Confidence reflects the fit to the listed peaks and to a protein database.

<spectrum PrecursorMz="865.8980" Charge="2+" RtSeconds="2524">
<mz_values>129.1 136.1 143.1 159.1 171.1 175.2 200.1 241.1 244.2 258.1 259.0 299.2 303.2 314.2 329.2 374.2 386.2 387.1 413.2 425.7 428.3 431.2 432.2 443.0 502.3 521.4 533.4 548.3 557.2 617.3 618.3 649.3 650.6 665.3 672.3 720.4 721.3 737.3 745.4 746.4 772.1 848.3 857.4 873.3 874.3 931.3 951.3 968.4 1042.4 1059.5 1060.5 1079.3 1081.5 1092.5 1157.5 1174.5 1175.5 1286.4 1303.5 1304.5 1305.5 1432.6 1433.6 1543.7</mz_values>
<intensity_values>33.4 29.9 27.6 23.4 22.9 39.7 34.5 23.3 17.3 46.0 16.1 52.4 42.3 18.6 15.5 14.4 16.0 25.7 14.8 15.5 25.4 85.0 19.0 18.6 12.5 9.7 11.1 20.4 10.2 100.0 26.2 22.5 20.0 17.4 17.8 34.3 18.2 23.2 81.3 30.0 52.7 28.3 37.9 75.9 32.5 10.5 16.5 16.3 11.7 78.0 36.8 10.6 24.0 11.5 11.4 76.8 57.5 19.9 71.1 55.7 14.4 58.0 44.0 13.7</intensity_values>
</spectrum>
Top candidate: VAQEEDWQQWQQR 99%
Calculated mass: 1729.7808 Da | Explained intensity: 63% | Bond coverage: 11 of 12 | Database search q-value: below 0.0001 | Source protein: G kinase-anchoring protein 1-A (gkap1-a, Q6GNQ4) | Location: 104-116 | Neutral mass: 1729.781 Da | Order not shown by the fragments: V1-A2
Fragment matches:
a2: 143.1
immonium W: 159.1
b2: 171.1
y1: 175.2
b3: 299.2
y2: 303.2
y3-H2O: 413.2
b4: 428.3
y3: 431.2
y3 isotope: 432.2
b5: 557.2
y4: 617.3
y4 isotope: 618.3
b6: 672.3
y5: 745.4
y5 isotope: 746.4
y6: 873.3
y6 isotope: 874.3
b8-H2O: 968.4
y7: 1059.5
y7 isotope: 1060.5
y8-NH3: 1157.5
y8: 1174.5
y8 isotope: 1175.5
y9-NH3: 1286.4
y9: 1303.5
y9 isotope: 1304.5
y10: 1432.6
y10 isotope: 1433.6
y11-NH3: 1543.7

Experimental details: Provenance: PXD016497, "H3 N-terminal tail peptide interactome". The sample comes from Xenopus laevis. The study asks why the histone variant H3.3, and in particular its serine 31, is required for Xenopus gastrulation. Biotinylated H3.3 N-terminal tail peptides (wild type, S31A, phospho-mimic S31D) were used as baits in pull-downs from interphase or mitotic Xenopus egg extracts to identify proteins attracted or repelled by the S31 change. Conditions of this sample: material: egg extract; extract: biotinylated H3.3 N-terminal tail peptide pull-down, streptavidin beads. Proteins were digested with trypsin. The instrument was Orbitrap Fusion, and the fragmentation method was HCD. Low-resolution MS/MS; allow 0.5 m/z on fragment masses.